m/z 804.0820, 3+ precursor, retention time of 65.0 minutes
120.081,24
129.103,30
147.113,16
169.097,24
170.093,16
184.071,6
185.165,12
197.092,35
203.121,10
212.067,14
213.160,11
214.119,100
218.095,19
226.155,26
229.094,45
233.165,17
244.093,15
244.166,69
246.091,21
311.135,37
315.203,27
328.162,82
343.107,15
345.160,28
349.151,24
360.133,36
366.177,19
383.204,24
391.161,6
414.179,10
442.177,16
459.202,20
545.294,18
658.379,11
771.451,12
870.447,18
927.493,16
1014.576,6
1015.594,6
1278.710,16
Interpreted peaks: y1 +K at 147.11; y2 +P at 244.17; y3 +A at 315.20; y5 +TE at 545.29; y6 +L at 658.38; y9 +DKL at 1014.58; y15++ at 870.45; b2 +VN at 214.12; b3 +N at 328.16; b4 +M at 459.20; y1-H2O at 129.10; y2-H2O at 226.16; b2-NH3 at 197.09; b3-NH3 at 311.14; b4-NH3 at 442.18; int(AP) at 169.10; int(VL-CO) at 185.17; int(VL) at 213.16; int(NM-CO) at 218.10; int(NN) at 229.09; int(DQ) at 244.09; int(NM) at 246.09; int(NMV) at 345.16; int(NNM) at 360.13; int(FDQ) at 391.16; Imm-F at 120.08
Proposed peptides:
- VNNMVLFDQATYDKLLTEAPK, probability 99%
Modified residues: none; Molecular formula: C108H172N26O34S; Share of listed intensity explained: 79%; Order taken from the database: V1-N2, V5-L6, F7-Y12, D13-L15, T17-E18

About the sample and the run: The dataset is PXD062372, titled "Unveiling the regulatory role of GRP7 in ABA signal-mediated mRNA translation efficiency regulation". Source organism: Arabidopsis thaliana. Conditions of this sample: material: seedlings, 3 days old; strain: Col-0; genotype: pACTIN2::FLAG-eL18y transgenic; extract: anti-FLAG immunoprecipitate; method: in-gel digest, nanoLC-MS/MS Q Exactive. The peptides come from proteins digested with trypsin. MS/MS fragmentation: HCD.